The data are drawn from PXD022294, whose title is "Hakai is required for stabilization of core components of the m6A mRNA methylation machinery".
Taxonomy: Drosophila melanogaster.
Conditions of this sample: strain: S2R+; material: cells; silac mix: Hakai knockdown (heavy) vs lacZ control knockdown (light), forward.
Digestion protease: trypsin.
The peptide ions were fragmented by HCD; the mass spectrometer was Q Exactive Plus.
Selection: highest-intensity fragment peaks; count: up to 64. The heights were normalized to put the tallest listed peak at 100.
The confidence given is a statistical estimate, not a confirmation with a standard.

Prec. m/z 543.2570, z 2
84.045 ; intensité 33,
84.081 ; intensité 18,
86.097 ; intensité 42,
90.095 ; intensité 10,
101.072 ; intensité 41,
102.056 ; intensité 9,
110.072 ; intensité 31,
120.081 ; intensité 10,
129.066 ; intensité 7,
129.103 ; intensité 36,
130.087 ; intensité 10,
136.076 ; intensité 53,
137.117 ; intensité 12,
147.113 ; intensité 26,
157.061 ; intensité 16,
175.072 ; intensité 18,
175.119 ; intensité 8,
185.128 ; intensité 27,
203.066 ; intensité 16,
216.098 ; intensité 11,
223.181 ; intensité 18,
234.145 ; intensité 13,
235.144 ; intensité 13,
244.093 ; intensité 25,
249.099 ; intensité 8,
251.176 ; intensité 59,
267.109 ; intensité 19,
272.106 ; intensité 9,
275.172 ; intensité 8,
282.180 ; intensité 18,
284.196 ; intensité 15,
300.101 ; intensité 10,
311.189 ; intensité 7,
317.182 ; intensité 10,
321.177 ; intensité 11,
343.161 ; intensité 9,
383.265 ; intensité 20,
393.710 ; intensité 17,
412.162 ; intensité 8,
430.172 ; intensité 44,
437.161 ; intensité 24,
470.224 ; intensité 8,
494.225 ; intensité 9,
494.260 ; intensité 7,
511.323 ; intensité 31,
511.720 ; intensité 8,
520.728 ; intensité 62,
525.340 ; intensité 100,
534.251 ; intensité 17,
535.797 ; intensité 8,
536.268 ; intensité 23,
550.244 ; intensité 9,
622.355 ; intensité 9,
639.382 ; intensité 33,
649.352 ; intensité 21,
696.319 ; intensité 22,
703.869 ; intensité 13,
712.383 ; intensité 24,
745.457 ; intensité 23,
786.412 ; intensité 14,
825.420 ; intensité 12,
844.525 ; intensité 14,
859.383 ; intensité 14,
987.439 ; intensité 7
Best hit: C(+125.05)AHLSQSSK (99%)
Chemical formula: C44H72N14O16S
Calculated monoisotopic mass: 1084.4971 Da
Matched intensity: 32%
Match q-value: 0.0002
Observed mass: 1084.499 Da
Order taken from the database: C1-A2, S5-Q6
Peak assignments:
84.045 ; intensité 33 <imm. Q-NH3>,
84.081 ; intensité 18 <imm. K-NH3>,
86.097 ; intensité 42 <imm. L/I>,
90.095 ; intensité 10 <unknown>,
101.072 ; intensité 41 <imm. Q>,
102.056 ; intensité 9 <unknown>,
110.072 ; intensité 31 <imm. H>,
120.081 ; intensité 10 <unknown>,
129.066 ; intensité 7 <unknown>,
129.103 ; intensité 36 <y1-H2O>,
130.087 ; intensité 10 <y1-NH3>,
136.076 ; intensité 53 <unknown>,
137.117 ; intensité 12 <unknown>,
147.113 ; intensité 26 <y1>,
157.061 ; intensité 16 <unknown>,
175.072 ; intensité 18 <unknown>,
175.119 ; intensité 8 <unknown>,
185.128 ; intensité 27 <unknown>,
203.066 ; intensité 16 <unknown>,
216.098 ; intensité 11 <unknown>,
223.181 ; intensité 18 <unknown>,
234.145 ; intensité 13 <y2>,
235.144 ; intensité 13 <unknown>,
244.093 ; intensité 25 <unknown>,
249.099 ; intensité 8 <unknown>,
251.176 ; intensité 59 <unknown>,
267.109 ; intensité 19 <unknown>,
272.106 ; intensité 9 <a2>,
275.172 ; intensité 8 <unknown>,
282.180 ; intensité 18 <unknown>,
284.196 ; intensité 15 <unknown>,
300.101 ; intensité 10 <b2>,
311.189 ; intensité 7 <unknown>,
317.182 ; intensité 10 <unknown>,
321.177 ; intensité 11 <y3>,
343.161 ; intensité 9 <unknown>,
383.265 ; intensité 20 <unknown>,
393.710 ; intensité 17 <y7^2>,
412.162 ; intensité 8 <unknown>,
430.172 ; intensité 44 <unknown>,
437.161 ; intensité 24 <b3>,
470.224 ; intensité 8 <unknown>,
494.225 ; intensité 9 <unknown>,
494.260 ; intensité 7 <unknown>,
511.323 ; intensité 31 <unknown>,
511.720 ; intensité 8 <unknown>,
520.728 ; intensité 62 <unknown>,
525.340 ; intensité 100 <unknown>,
534.251 ; intensité 17 <precursor-H2O^2>,
535.797 ; intensité 8 <unknown>,
536.268 ; intensité 23 <y5>,
550.244 ; intensité 9 <b4>,
622.355 ; intensité 9 <unknown>,
639.382 ; intensité 33 <unknown>,
649.352 ; intensité 21 <y6>,
696.319 ; intensité 22 <unknown>,
703.869 ; intensité 13 <unknown>,
712.383 ; intensité 24 <unknown>,
745.457 ; intensité 23 <unknown>,
786.412 ; intensité 14 <y7>,
825.420 ; intensité 12 <unknown>,
844.525 ; intensité 14 <unknown>,
859.383 ; intensité 14 <unknown>,
987.439 ; intensité 7 <unknown>